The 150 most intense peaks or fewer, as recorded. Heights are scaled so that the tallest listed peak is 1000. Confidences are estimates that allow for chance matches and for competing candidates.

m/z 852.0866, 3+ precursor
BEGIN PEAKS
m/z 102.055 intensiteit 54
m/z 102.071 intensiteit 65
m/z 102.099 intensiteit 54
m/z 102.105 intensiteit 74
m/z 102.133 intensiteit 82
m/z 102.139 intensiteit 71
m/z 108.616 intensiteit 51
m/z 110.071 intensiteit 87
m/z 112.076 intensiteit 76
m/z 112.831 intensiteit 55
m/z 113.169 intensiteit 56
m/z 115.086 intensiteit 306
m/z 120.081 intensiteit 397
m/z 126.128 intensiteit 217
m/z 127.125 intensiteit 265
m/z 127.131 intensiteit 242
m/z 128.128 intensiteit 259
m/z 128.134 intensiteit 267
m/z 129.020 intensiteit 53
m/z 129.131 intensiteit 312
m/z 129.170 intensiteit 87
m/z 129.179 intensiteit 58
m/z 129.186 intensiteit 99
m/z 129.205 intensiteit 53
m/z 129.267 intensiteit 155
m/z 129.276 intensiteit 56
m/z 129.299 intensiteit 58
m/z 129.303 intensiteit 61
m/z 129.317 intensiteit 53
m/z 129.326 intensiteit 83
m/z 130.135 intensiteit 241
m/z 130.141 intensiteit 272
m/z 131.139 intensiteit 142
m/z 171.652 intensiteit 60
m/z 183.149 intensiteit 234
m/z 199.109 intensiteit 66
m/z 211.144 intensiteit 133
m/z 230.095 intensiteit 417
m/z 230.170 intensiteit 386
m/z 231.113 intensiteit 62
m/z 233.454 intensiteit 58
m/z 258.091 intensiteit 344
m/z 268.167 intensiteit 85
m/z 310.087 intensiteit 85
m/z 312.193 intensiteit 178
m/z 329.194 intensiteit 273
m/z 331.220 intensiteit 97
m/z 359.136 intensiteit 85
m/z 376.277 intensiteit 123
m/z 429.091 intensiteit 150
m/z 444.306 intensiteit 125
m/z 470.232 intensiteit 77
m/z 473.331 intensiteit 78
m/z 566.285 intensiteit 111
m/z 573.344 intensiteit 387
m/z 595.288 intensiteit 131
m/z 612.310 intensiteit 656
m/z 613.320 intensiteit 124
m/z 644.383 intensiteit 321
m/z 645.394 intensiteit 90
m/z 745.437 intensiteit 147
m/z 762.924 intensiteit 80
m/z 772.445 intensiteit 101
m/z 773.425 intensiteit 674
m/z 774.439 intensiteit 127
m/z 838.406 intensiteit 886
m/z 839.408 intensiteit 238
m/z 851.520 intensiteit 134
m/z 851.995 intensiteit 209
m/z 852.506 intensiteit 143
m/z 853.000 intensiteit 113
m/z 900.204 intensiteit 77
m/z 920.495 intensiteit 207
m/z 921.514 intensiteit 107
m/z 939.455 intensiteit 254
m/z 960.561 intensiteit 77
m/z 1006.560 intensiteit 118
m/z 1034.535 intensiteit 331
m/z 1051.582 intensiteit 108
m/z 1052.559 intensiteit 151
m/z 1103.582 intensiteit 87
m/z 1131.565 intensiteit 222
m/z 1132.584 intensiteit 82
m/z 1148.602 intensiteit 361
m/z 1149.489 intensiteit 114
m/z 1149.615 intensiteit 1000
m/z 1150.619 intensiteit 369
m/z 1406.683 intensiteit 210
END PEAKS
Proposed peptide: (+229.16)-TLEAEFNNPC(+57.02)PLTPEPGEGPR [high, 99%]
Elemental formula: C108[13C]4H173N28[15N]O37S; Monoisotopic mass: 2553.2372 Da; Cleavages seen: 12 of 20; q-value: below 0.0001; From protein: Shootin-1 (Shtn1, A0MZ67); Protein positions: 525-545; Organism: Rattus norvegicus
Peak annotations: 102.055 = imm E; 120.081 = imm F; 126.128 = reporter ion; 127.125 = reporter ion; 127.131 = reporter ion; 128.128 = reporter ion; 128.134 = reporter ion; 129.131 = reporter ion; 130.135 = reporter ion; 130.141 = reporter ion; 131.139 = reporter ion; 183.149 = int. PL-CO; 199.109 = int. TP; 211.144 = int. PL; 230.095 = int. PC(+57.02)-CO; 230.170 = whole tag; 258.091 = int. PC(+57.02); 312.193 = int. PLT; 329.194 = y3; 331.220 = b1; 444.306 = b2; 470.232 = y9++; 573.344 = b3; 595.288 = y6-NH3; 612.310 = y6; 644.383 = b4; 773.425 = b5; 838.406 = y8; 839.408 = y8 isotope; 920.495 = b6; 939.455 = y9; 1034.535 = b7; 1131.565 = b8-NH3; 1406.683 = y13

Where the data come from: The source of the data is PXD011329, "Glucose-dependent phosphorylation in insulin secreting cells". organism=Rattus norvegicus. Sample conditions: strain: INS-1E; material: cell lysate; medium: Krebs-Ringer bicarbonate HEPES buffer; multiplexed conditions: high glucose 16.7 mM and low glucose 2.5 mM at 5, 30 and 60 min. The proteins were cleaved with trypsin. Instrument | LTQ Orbitrap Elite.